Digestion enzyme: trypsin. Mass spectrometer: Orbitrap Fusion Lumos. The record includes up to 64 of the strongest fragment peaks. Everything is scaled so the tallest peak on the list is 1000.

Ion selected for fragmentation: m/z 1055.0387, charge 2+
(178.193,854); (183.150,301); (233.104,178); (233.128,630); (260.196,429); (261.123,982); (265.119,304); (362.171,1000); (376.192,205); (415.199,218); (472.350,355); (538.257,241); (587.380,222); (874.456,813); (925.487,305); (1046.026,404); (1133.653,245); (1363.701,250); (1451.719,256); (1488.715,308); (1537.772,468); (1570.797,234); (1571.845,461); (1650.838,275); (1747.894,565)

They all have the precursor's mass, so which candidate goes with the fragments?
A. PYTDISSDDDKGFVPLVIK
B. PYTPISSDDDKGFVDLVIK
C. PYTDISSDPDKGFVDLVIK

It is B, PYTPISSDDDKGFVDLVIK.

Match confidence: secure, 99%
Assigned peaks: b3 (362.171) | b2 (261.123) | y16^2 (874.456) | a2 (233.128) | y16 (1747.894) | y14 (1537.772) | y2 (260.196) | precursor-H2O^2 (1046.026) | y4 (472.350) | internal YT (265.119) | y15 (1650.838) | y12 (1363.701) | y10 (1133.653) | y5 (587.380)